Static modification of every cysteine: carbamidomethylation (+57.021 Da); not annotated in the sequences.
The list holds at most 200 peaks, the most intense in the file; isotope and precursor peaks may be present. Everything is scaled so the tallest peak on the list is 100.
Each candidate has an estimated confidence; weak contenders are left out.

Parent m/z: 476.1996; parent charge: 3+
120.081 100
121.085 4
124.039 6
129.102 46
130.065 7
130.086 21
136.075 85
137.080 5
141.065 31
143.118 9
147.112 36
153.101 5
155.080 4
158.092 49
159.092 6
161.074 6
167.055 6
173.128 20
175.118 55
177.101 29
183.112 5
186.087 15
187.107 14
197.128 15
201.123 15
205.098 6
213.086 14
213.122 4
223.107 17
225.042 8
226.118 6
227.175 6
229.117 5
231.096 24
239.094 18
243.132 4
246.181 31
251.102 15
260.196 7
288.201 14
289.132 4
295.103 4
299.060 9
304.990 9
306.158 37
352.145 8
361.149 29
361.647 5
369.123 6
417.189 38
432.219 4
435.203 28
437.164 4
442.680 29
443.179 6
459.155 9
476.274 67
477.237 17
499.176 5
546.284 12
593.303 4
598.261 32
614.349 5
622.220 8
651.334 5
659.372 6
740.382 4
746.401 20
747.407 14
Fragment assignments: y1+ at 175.118, y2+ at 306.158, y3+ at 459.155, y4+ at 622.220, y5++ at 361.149, y6++ at 442.680, b2+ at 186.087, y2-NH3+ at 289.132, y5-H2O++ at 352.145, a2+ at 158.092, imm(Y) at 136.075, imm(Y) isotope at 137.080, y6++ isotope at 443.179
Sequence: NAVEEYVYEMR with an aluminium ion in place of three protons (+23.958 Da); the site is not settled (prob. 0.90)
Protein: Heat shock 70 kDa protein 4 (Hspa4, Q61316) | Location: 620-630 | Organism: Mus musculus

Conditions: Sample source (organism): Mus musculus. Conditions of this sample: material: male germ cells; time: round spermatids; fraction: fraction 1. The peptides result from digestion with trypsin. Fragmentation by HCD; spectra measured on Q Exactive HF.